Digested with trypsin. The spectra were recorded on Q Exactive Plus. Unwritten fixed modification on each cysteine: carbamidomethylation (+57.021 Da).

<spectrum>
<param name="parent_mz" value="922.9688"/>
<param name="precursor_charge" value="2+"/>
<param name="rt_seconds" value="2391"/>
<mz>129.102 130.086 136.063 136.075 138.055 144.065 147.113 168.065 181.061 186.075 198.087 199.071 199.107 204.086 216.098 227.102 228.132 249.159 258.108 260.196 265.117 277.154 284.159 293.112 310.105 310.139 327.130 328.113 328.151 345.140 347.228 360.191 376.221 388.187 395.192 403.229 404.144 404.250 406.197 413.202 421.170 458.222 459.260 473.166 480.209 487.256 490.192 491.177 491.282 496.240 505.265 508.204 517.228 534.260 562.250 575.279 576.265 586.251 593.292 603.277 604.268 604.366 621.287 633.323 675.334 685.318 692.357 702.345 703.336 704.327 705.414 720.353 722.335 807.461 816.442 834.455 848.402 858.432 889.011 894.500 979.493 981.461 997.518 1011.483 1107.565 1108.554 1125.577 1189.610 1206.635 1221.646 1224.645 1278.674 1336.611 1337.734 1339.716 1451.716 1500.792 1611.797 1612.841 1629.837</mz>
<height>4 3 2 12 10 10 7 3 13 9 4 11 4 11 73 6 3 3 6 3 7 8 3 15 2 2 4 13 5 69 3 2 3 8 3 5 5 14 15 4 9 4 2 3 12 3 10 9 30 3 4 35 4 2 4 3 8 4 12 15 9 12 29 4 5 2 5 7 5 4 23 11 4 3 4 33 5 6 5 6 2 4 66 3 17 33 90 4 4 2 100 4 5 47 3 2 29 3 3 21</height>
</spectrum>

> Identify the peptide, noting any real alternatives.
SQEYLVQYETLSGSIK
Posterior probability: 99%

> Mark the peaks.
y1-18 at 129.102 | y1-17 at 130.086 | imm. Y at 136.075 | y1 at 147.113 | b2-18 at 198.087 | b2-17 at 199.071 | b2 at 216.098 | int VQ at 228.132 | int YL-28 at 249.159 | int QE at 258.108 | y2 at 260.196 | int EY-28 at 265.117 | int YL at 277.154 | int EY at 293.112 | b3-18 at 327.130 | b3-17 at 328.113 | b3 at 345.140 | y3 at 347.228 | int YLV at 376.221 | int EYL-18 at 388.187 | y4 at 404.250 | int EYL at 406.197 | int QEY at 421.170 | a4 at 480.209 | b4-18 at 490.192 | b4-17 at 491.177 | y5 at 491.282 | int EYLV at 505.265 | b4 at 508.204 | a5 at 593.292 | b5-18 at 603.277 | y6 at 604.366 | b5 at 621.287 | a6 at 692.357 | b6-18 at 702.345 | b6-17 at 703.336 | y7 at 705.414 | b6 at 720.353 | y8-18 at 816.442 | y8 at 834.455 | y9 at 997.518 | b8 at 1011.483 | y10-18 at 1107.565 | y10-17 at 1108.554 | y10 at 1125.577 | y11-18 at 1206.635 | y11 at 1224.645 | y12 at 1337.734 | y13 at 1500.792 | y14 at 1629.837

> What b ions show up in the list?
b2, b3, b4, b5, b6 and b8.